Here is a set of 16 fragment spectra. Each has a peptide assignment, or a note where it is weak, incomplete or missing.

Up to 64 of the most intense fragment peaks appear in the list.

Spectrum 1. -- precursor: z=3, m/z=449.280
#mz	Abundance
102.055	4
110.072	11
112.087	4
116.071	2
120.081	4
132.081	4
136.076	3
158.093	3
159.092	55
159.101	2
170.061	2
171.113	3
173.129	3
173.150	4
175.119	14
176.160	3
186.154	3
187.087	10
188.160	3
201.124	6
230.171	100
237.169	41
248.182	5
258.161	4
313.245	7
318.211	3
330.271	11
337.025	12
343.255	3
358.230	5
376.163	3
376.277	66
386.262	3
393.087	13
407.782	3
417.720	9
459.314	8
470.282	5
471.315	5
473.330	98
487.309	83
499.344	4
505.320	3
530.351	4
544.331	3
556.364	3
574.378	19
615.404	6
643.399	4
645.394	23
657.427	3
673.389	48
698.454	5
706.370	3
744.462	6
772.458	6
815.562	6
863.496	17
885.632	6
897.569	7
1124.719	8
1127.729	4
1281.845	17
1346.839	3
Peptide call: K(tmt)EWVTPK(tmt)
Probability: 0.65
Fragment annotation: 102.055 [imm E], 159.092 [imm W], 173.129 [internal VT-CO], 201.124 [internal VT], 230.171 [cleaved tag], 237.169 [y2^2], 330.271 [a1], 376.277 [y1], 459.314 [a2], 470.282 [b2-NH3], 473.330 [y2], 487.309 [b2], 556.364 [y3-H2O], 574.378 [y3], 645.394 [a3], 673.389 [b3], 744.462 [a4], 772.458 [b4]

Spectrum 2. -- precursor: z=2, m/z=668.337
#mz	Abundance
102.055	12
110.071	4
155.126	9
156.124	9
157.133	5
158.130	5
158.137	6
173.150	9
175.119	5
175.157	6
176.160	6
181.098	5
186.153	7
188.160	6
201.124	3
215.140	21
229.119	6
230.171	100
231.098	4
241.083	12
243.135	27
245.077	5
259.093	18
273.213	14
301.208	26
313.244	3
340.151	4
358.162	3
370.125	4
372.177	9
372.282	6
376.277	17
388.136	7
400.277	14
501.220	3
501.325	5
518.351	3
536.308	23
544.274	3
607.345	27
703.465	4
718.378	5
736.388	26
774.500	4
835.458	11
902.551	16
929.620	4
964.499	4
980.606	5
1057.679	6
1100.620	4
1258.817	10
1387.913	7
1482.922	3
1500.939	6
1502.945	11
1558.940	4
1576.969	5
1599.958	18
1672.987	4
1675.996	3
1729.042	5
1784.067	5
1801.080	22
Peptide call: LEEEVEAC(cam)K(tmt)
Probability: 0.99
Mods: carbamidomethylation on C8 and a TMT 6/10/11-plex tag on K9 | Chemical formula: C53[13C]4H95N12[15N]O21S | Monoisotopic mass: 1334.6591 Da | Protein match: Microtubule-actin cross-linking factor 1, isoforms 1/2/3/4/5 (MACF1, Q9UPN3)
Fragment annotation: 102.055 [imm E], 215.140 [a2], 230.171 [cleaved tag], 243.135 [b2], 340.151 [internal EEV-H2O], 358.162 [internal EEV], 370.125 [internal EEE-H2O], 372.177 [b3], 376.277 [y1], 388.136 [internal EEE], 501.220 [b4], 536.308 [y2], 607.345 [y3], 718.378 [y4-H2O], 736.388 [y4], 835.458 [y5], 964.499 [y6]

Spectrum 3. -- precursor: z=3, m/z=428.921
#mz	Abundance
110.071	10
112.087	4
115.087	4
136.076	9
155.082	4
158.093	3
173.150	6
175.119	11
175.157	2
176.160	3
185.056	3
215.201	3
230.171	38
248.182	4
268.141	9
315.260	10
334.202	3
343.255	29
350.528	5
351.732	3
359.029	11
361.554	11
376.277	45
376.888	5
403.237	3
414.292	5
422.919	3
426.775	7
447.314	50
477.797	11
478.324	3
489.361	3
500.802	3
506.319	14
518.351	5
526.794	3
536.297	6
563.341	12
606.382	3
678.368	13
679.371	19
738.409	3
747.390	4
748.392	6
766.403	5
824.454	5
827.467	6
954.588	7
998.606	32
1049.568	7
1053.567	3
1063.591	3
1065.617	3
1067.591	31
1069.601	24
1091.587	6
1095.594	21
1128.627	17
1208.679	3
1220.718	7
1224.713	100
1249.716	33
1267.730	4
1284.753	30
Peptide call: (tmt)-LYGDSAAK(tmt) via the M+2 peak
Probability: 0.99
Mods: a TMT 6/10/11-plex tag on the N-terminus and a TMT 6/10/11-plex tag on K8 | Chemical formula: C52[13C]8H97N11[15N]2O17 | Monoisotopic mass: 1281.7334 Da | Protein match: Gem-associated protein 8 (GEMIN8, Q9NWZ8)
Fragment annotation: 136.076 [imm Y], 230.171 [cleaved tag], 315.260 [a1], 343.255 [b1], 376.277 [y1], 447.314 [y2], 478.324 [a2], 506.319 [b2], 518.351 [y3], 563.341 [b3], 678.368 [b4], 679.371 [b4 iso1], 747.390 [b5-H2O], 748.392 [b5-H2O iso1]

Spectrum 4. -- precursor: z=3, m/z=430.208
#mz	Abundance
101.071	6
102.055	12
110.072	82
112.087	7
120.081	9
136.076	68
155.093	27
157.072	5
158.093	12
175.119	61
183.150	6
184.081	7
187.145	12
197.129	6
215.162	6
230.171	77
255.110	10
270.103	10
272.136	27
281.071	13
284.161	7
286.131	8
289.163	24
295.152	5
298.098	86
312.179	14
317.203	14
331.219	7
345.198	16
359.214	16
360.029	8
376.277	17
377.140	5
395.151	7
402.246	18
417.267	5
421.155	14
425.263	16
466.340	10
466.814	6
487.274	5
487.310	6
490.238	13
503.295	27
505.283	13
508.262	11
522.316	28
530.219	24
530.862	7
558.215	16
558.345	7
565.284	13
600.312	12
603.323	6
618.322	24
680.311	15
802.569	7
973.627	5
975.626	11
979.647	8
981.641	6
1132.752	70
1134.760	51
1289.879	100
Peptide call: HC(cam)PYLDTINR
Probability: 0.99
Mods: carbamidomethylation on C2 | Chemical formula: C55H85N17O17S | Monoisotopic mass: 1287.6030 Da | Protein match: Ubiquitin carboxyl-terminal hydrolase 39 (USP39, Q53GS9)
Fragment annotation: 110.072 [imm H], 112.087 [imm R-NH3], 136.076 [imm Y], 158.093 [y1-NH3], 175.119 [y1], 270.103 [a2], 272.136 [y2-NH3], 289.163 [y2], 298.098 [b2], 377.140 [b3-H2O], 395.151 [b3], 402.246 [y3], 421.155 [internal C(cam)PY], 503.295 [y4], 530.219 [a4], 558.215 [b4], 600.312 [y5-H2O], 618.322 [y5]

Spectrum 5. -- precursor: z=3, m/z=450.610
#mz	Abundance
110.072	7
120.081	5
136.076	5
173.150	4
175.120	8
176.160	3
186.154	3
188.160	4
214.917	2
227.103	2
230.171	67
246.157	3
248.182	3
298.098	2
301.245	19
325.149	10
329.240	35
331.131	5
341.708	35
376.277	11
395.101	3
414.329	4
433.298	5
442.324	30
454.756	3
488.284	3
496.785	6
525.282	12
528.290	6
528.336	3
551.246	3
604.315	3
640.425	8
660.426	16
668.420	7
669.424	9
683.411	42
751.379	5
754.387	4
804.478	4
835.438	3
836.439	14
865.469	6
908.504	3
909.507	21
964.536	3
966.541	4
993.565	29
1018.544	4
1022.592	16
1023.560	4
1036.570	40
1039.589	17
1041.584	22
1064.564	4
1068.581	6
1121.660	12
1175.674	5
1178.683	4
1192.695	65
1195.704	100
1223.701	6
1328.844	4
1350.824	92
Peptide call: (tmt)-VIPELNGK(tmt) plus a sodium ion in place of a proton (+21.982 Da), site not determined
Probability: 0.40
Fragment annotation: 230.171 [cleaved tag], 301.245 [a1], 329.240 [b1], 376.277 [y1], 414.329 [a2], 433.298 [y2], 442.324 [b2], 454.756 [y6^2], 660.426 [y4], 908.504 [y6]

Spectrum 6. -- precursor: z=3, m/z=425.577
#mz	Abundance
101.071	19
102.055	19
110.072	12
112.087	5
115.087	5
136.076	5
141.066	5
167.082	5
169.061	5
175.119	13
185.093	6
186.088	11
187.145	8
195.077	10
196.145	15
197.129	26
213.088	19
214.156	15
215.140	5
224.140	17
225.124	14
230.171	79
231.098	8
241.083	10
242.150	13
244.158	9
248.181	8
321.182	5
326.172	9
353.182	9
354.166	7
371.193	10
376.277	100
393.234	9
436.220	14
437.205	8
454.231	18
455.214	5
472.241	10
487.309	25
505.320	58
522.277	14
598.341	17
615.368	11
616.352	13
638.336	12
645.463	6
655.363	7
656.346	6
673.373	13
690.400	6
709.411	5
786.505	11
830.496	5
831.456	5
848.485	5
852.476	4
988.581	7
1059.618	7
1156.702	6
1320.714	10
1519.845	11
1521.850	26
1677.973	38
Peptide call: QLETLGQEK(tmt)
Probability: 0.99
Mods: a TMT 6/10/11-plex tag on K9 | Chemical formula: C52[13C]4H96N13[15N]O19 | Monoisotopic mass: 1273.7081 Da | Protein match: Keratin, type II cytoskeletal 8 (KRT8, P05787)
Fragment annotation: 101.071 [a1], 102.055 [imm E], 186.088 [internal GQ], 187.145 [internal TL-CO], 197.129 [internal TL-H2O], 213.088 [internal ET-H2O], 214.156 [a2], 215.140 [internal TL], 224.140 [b2-H2O], 225.124 [b2-NH3], 230.171 [cleaved tag], 231.098 [internal ET], 242.150 [b2], 244.158 [y2-H2O^2], 353.182 [b3-H2O], 354.166 [b3-NH3], 371.193 [b3], 376.277 [y1], 454.231 [b4-H2O], 455.214 [b4-NH3], 472.241 [b4], 487.309 [y2-H2O], 505.320 [y2], 615.368 [y3-H2O], 616.352 [y3-NH3], 673.373 [y4-NH3], 690.400 [y4]

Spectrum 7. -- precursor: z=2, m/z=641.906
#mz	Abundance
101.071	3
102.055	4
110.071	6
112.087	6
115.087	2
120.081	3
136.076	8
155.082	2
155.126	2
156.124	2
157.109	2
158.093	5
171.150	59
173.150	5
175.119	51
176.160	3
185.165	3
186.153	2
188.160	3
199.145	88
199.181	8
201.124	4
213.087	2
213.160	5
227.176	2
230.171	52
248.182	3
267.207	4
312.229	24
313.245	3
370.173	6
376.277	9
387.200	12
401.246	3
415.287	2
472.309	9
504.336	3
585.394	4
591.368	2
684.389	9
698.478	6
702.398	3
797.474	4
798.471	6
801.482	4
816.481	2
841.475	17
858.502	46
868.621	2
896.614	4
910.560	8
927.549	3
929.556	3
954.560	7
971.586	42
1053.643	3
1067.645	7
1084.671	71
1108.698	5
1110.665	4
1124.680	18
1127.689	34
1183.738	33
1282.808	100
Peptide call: VVLIGGK(tmt)PDR
Probability: 0.99
Mods: a TMT 6/10/11-plex tag on K7 | Chemical formula: C55[13C]4H104N15[15N]O15 | Monoisotopic mass: 1281.7972 Da | Protein match: Heterogeneous nuclear ribonucleoprotein K (HNRNPK, P61978)
Fragment annotation: 112.087 [imm R-NH3], 157.109 [y1-H2O], 158.093 [y1-NH3], 171.150 [a2], 175.119 [y1], 185.165 [internal VL-CO], 199.145 [b2], 199.181 [internal LI-CO], 213.087 [internal PD], 213.160 [internal VL], 227.176 [internal LI], 230.171 [cleaved tag], 312.229 [b3], 370.173 [y3-NH3], 387.200 [y3], 401.246 [y5^2], 415.287 [internal GK(tmt)], 472.309 [internal GGK(tmt)], 585.394 [internal IGGK(tmt)], 801.482 [y5], 841.475 [y6-NH3], 858.502 [y6], 868.621 [a7], 896.614 [b7], 954.560 [y7-NH3], 971.586 [y7], 1067.645 [y8-NH3], 1084.671 [y8], 1108.698 [b9], 1183.738 [y9], 1282.808 [parent]

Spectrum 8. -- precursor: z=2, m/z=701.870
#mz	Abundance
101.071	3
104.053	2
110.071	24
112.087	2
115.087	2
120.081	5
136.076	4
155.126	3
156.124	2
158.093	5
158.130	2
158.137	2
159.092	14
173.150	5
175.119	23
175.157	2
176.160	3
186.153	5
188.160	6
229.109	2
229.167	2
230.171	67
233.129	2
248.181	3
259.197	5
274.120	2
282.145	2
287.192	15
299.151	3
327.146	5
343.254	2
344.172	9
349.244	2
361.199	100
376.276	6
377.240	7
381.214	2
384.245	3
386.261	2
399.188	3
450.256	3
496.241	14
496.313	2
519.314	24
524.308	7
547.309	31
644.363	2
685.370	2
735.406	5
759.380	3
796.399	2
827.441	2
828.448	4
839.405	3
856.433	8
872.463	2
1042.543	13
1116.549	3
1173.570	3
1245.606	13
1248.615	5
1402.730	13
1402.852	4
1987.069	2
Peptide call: (tmt)-GPYPPSVDWR
Probability: 0.99
Mods: a TMT 6/10/11-plex tag on the N-terminus | Chemical formula: C63[13C]4H96N15[15N]O17 | Monoisotopic mass: 1401.7244 Da | Protein match: Pro-cathepsin H (CTSH, P09668)
Fragment annotation: 112.087 [imm R-NH3], 136.076 [imm Y], 158.093 [y1-NH3], 159.092 [imm W], 175.119 [y1], 230.171 [cleaved tag], 259.197 [a1], 282.145 [internal PPS], 287.192 [b1], 344.172 [y2-NH3], 361.199 [y2], 381.214 [internal PPSV], 384.245 [b2], 399.188 [internal PSVD], 496.241 [internal PPSVD], 519.314 [a3], 547.309 [b3], 644.363 [b4], 759.380 [y6], 828.448 [b6], 839.405 [y7-NH3], 856.433 [y7], 1042.543 [b8], 1116.549 [y9], 1402.730 [parent]

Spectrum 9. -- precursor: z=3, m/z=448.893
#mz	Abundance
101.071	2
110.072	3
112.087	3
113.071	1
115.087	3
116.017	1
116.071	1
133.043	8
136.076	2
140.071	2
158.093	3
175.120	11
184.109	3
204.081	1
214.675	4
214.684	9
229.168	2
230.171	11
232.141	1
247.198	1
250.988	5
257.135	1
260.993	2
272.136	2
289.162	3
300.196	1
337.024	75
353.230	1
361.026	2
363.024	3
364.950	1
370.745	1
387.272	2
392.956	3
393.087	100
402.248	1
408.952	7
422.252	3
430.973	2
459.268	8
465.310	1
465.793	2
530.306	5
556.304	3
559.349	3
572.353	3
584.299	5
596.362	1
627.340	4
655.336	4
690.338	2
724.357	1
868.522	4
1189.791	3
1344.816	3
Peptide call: RPVC(cam)AAC(cam)AGLGGR
Probability: 0.90
Mods: carbamidomethylation on C4 and carbamidomethylation on C7 | Chemical formula: C53H93N21O16S2 | Monoisotopic mass: 1343.6551 Da | Protein match: B box and SPRY domain-containing protein (BSPRY, Q5W0U4)
Fragment annotation: 112.087 [imm R-NH3], 133.043 [imm C(cam)], 158.093 [y1-NH3], 175.120 [y1], 232.141 [y2], 257.135 [b4^2], 272.136 [y3-NH3], 289.162 [y3], 353.230 [b3], 402.248 [y4], 459.268 [y5], 530.306 [y6], 556.304 [a5], 584.299 [b5], 627.340 [a6], 655.336 [b6], 690.338 [y7]

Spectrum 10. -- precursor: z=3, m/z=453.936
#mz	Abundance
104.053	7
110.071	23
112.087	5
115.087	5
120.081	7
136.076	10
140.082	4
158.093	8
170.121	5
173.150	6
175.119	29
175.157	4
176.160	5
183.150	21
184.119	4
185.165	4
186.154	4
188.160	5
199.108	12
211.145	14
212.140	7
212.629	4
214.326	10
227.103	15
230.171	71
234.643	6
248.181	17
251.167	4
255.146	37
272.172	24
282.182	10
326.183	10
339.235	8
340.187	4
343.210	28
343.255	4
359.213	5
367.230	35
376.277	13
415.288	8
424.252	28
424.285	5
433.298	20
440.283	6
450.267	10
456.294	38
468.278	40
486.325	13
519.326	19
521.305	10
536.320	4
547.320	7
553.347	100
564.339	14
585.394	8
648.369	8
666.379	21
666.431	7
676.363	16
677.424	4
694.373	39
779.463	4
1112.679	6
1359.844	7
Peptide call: (tmt)-HTPELPLAPR
Probability: 0.99
Mods: a TMT 6/10/11-plex tag on the N-terminus | Chemical formula: C59[13C]4H103N16[15N]O16 | Monoisotopic mass: 1358.7873 Da | Protein match: Nuclear receptor corepressor 2 (NCOR2, Q9Y618)
Fragment annotation: 110.071 [imm H], 112.087 [imm R-NH3], 158.093 [y1-NH3], 175.119 [y1], 183.150 [internal LP-CO], 184.119 [b1^2], 199.108 [internal TP], 211.145 [internal LP], 227.103 [internal PE], 230.171 [cleaved tag], 234.643 [b2^2], 255.146 [y2-NH3], 272.172 [y2], 282.182 [internal PLA], 326.183 [y3-NH3], 339.235 [a1], 340.187 [internal PEL], 343.210 [y3], 367.230 [b1], 440.283 [a2], 450.267 [b2-H2O], 456.294 [y4], 468.278 [b2], 536.320 [y5-NH3], 547.320 [b3-H2O], 553.347 [y5], 666.379 [a4], 666.431 [y6], 676.363 [b4-H2O], 694.373 [b4]

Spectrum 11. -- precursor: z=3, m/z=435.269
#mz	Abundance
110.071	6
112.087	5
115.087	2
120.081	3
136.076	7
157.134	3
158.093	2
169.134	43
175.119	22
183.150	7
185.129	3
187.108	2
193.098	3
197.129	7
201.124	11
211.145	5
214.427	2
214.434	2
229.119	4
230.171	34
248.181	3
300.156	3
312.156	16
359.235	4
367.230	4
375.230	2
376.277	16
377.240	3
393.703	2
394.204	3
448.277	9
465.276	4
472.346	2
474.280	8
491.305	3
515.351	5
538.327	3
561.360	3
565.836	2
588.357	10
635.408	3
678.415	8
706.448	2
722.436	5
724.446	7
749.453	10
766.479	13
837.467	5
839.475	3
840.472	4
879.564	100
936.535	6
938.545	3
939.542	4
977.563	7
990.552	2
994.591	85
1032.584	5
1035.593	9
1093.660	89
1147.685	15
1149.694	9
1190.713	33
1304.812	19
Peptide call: LPVDIAYK(tmt)R
Probability: 0.99
Mods: a TMT 6/10/11-plex tag on K8 | Chemical formula: C58[13C]4H103N14[15N]O15 | Monoisotopic mass: 1302.7863 Da | Protein match: Desmoplakin (DSP, P15924)
Fragment annotation: 112.087 [imm R-NH3], 136.076 [imm Y], 157.134 [internal IA-CO], 158.093 [y1-NH3], 169.134 [internal PV-CO], 175.119 [y1], 183.150 [a2], 185.129 [internal IA], 197.129 [internal PV], 201.124 [internal DI-CO], 211.145 [b2], 229.119 [internal DI], 230.171 [cleaved tag], 300.156 [internal DIA], 312.156 [internal PVD], 375.230 [y4-NH3^2], 515.351 [y2-NH3], 538.327 [b5], 678.415 [y3-NH3], 749.453 [y4-NH3], 766.479 [y4], 879.564 [y5], 977.563 [y6-NH3], 994.591 [y6], 1093.660 [y7], 1190.713 [y8]

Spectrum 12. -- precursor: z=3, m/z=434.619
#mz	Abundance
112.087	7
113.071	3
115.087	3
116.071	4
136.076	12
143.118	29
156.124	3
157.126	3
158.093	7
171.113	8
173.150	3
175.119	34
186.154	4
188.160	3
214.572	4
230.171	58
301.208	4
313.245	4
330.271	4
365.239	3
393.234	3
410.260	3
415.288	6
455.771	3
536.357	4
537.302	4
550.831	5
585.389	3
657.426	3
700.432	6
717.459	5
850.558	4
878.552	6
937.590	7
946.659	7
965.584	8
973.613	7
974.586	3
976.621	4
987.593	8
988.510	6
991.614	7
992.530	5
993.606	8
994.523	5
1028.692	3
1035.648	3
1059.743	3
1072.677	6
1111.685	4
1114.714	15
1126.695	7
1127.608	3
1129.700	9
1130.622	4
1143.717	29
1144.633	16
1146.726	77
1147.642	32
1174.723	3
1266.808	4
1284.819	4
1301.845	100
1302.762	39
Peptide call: GLGK(tmt)GGAK(tmt)R
Probability: 0.40
Fragment annotation: 112.087 [imm R-NH3], 143.118 [a2], 158.093 [y1-NH3], 171.113 [b2], 175.119 [y1], 230.171 [cleaved tag], 585.389 [b4], 700.432 [y5-NH3], 717.459 [y5], 1114.714 [y7-NH3], 1301.845 [parent]

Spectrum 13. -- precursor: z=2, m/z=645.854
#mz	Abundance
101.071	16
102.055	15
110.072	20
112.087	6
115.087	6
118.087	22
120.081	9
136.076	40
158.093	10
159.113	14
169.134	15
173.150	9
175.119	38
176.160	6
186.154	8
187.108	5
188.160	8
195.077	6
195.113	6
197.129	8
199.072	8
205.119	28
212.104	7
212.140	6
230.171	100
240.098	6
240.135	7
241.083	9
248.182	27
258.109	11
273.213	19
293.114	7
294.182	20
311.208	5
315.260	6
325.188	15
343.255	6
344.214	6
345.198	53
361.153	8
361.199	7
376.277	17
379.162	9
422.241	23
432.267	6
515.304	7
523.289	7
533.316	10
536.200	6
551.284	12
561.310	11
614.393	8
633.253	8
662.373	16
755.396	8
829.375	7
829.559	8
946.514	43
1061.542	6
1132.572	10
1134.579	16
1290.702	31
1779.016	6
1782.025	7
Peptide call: (tmt)-N(deam)GIFPAAAGSR
Probability: 0.55
Fragment annotation: 112.087 [imm R-NH3], 120.081 [imm F], 158.093 [y1-NH3], 175.119 [y1], 230.171 [cleaved tag], 345.198 [b1], 515.304 [b3], 662.373 [b4], 946.514 [y10], 1290.702 [parent]

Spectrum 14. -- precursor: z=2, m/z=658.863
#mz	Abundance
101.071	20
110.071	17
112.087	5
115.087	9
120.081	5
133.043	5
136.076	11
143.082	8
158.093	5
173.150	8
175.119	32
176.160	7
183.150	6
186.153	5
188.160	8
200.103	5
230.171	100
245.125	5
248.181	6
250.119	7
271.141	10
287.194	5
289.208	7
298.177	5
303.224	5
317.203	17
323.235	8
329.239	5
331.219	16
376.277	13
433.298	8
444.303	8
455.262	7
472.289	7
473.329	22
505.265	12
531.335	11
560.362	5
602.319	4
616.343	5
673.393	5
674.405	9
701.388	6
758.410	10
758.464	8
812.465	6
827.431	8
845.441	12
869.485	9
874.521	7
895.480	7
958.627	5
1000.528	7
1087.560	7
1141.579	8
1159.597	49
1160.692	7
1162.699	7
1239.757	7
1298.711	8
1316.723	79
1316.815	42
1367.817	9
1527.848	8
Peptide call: (tmt)-SMGPVGSPLSR
Probability: 0.99
Mods: a TMT 6/10/11-plex tag on the N-terminus | Chemical formula: C53[13C]4H98N15[15N]O17S | Monoisotopic mass: 1315.7121 Da | Protein match: Phosphoenolpyruvate carboxykinase [GTP], mitochondrial (PCK2, Q16822)
Fragment annotation: 112.087 [imm R-NH3], 158.093 [y1-NH3], 175.119 [y1], 230.171 [cleaved tag], 245.125 [y2-NH3], 289.208 [a1], 298.177 [internal SPL], 317.203 [b1], 455.262 [y4-NH3], 472.289 [y4], 505.265 [b3], 602.319 [b4], 616.343 [y6], 673.393 [a5], 701.388 [b5], 758.410 [b6], 812.465 [y8], 827.431 [b7-H2O], 845.441 [b7], 869.485 [y9], 1000.528 [y10], 1316.723 [parent]

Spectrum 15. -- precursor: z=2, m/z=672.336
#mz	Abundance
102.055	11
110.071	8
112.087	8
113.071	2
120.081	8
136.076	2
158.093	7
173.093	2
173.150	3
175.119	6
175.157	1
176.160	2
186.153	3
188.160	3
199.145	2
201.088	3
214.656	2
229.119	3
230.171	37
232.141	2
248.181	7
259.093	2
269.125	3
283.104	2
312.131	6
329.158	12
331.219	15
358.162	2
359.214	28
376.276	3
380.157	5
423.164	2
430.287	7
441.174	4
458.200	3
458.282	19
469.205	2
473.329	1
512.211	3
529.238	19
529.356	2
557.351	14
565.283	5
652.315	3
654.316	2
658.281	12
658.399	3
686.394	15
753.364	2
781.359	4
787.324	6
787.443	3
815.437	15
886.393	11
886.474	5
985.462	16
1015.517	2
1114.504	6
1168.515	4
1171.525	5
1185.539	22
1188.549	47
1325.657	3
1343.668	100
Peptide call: (tmt)-EVVEEAEN(-nh3)GR
Probability: 0.90
Mods: a TMT 6/10/11-plex tag on the N-terminus and ammonia loss on N8 | Chemical formula: C53[13C]4H91N14[15N]O22 | Monoisotopic mass: 1342.6568 Da | Protein match: Prothymosin alpha (PTMA, P06454)
Fragment annotation: 102.055 [imm E], 112.087 [imm R-NH3], 158.093 [y1-NH3], 173.093 [internal EA-CO], 175.119 [y1], 199.145 [internal VV], 201.088 [internal EA], 229.119 [internal VE], 230.171 [cleaved tag], 232.141 [y2], 259.093 [internal EE], 312.131 [y3-NH3], 329.158 [y3], 331.219 [a1], 358.162 [internal VEE], 359.214 [b1], 430.287 [a2], 441.174 [y4-NH3], 458.200 [y4], 458.282 [b2], 512.211 [y5-NH3], 529.238 [y5], 529.356 [a3], 557.351 [b3], 658.281 [y6], 658.399 [a4], 686.394 [b4], 787.324 [y7], 787.443 [a5], 815.437 [b5], 886.393 [y8], 886.474 [b6], 985.462 [y9], 1015.517 [b7], 1343.668 [parent]

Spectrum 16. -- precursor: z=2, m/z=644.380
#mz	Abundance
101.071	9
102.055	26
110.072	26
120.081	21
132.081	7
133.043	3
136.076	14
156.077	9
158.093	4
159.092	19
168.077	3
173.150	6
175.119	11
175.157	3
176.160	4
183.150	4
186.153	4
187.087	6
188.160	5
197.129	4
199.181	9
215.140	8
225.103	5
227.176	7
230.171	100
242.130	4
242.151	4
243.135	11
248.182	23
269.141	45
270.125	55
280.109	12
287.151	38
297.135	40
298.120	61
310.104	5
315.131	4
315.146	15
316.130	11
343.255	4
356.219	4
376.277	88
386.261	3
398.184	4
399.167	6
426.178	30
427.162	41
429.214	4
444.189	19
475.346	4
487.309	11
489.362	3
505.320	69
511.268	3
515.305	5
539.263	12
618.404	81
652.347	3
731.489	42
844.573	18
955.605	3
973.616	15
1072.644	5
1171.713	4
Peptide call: QWELLLEK(tmt)
Probability: 0.99
Mods: a TMT 6/10/11-plex tag on K8 | Chemical formula: C58[13C]4H99N12[15N]O16 | Monoisotopic mass: 1286.7437 Da | Protein match: Spectrin alpha chain, non-erythrocytic 1 (SPTAN1, Q13813)
Fragment annotation: 101.071 [a1], 102.055 [imm E], 159.092 [imm W], 199.181 [internal LL-CO], 215.140 [internal EL-CO], 227.176 [internal LL], 230.171 [cleaved tag], 243.135 [internal EL], 287.151 [a2], 297.135 [b2-H2O], 298.120 [b2-NH3], 315.146 [b2], 316.130 [internal WE], 356.219 [internal ELL], 376.277 [y1], 426.178 [b3-H2O], 427.162 [b3-NH3], 429.214 [internal WEL], 444.189 [b3], 487.309 [y6^2], 505.320 [y2], 539.263 [b4-H2O], 618.404 [y3], 652.347 [b5-H2O], 731.489 [y4], 844.573 [y5], 955.605 [y6-H2O], 973.616 [y6]

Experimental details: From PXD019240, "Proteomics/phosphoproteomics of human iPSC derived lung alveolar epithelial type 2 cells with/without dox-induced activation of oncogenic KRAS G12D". organism=Homo sapiens. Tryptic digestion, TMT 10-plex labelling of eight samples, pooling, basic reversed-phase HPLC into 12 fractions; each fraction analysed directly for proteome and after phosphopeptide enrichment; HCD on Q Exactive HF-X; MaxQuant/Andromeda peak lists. The protease here was trypsin. Source instrument: Q Exactive HF-X. Fragments with a clear isotope pattern were recalculated as singly charged ions.